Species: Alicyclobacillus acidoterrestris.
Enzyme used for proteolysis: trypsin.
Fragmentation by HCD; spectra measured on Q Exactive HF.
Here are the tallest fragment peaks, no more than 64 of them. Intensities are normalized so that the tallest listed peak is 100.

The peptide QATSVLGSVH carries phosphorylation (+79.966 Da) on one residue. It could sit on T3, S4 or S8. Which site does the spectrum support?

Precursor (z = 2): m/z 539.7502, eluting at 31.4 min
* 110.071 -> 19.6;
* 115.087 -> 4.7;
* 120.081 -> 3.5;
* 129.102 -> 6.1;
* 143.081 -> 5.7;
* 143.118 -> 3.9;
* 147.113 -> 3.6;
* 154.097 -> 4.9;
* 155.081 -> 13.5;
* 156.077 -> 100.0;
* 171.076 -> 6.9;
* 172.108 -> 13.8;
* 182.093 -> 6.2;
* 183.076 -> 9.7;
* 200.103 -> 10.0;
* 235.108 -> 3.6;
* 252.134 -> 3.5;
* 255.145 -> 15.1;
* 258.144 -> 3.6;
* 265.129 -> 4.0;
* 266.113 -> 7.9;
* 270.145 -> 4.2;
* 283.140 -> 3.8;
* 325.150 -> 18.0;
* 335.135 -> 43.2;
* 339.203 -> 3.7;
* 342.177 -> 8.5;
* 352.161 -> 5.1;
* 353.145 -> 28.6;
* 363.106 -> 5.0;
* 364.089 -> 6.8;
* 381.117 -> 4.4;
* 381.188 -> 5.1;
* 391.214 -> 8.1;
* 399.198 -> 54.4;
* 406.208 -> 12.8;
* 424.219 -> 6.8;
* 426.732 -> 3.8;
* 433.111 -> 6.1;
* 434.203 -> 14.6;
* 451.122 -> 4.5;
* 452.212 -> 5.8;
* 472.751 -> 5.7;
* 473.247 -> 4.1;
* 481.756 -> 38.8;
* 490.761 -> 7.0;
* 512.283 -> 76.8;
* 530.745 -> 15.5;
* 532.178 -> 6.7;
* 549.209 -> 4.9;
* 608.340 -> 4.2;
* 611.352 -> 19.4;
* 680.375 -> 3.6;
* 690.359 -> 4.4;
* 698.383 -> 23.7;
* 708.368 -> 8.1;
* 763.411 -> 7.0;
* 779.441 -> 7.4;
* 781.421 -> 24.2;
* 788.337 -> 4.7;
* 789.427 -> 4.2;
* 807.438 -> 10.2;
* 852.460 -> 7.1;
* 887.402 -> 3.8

The modification is on T3: QAT[+79.9663]SVLGSVH. Checked against b3 at 381.117 and y7 at 698.383: T3 fits, no fit for S4. With the modification on T3 there is a fit to y4 at 399.198, y5 at 512.283 and y7 at 698.383; with it on S8 there is not.

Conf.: secure
Interpreted peaks: 156.077: y1, 255.145: y2, 342.177: y3, 399.198: y4, 512.283: y5, 611.352: y6, 698.383: y7, 200.103: b2, 381.117: b3, 381.188: y4-H2O, 680.375: y7-H2O, 781.421: y8-H3PO4, 391.214: y8-H3PO4^2+, 852.460: y9-H3PO4, 426.732: y9-H3PO4^2+, 182.093: b2-H2O, 183.076: b2-NH3, 283.140: b3-H3PO4, 363.106: b3-H2O, 364.089: b3-NH3, 451.122: b4-NH3, 549.209: b5-H2O, 172.108: a2, 490.761: prec-H3PO4^2+, 530.745: prec-H2O^2+, 258.144: internal LGS, 110.071: imm H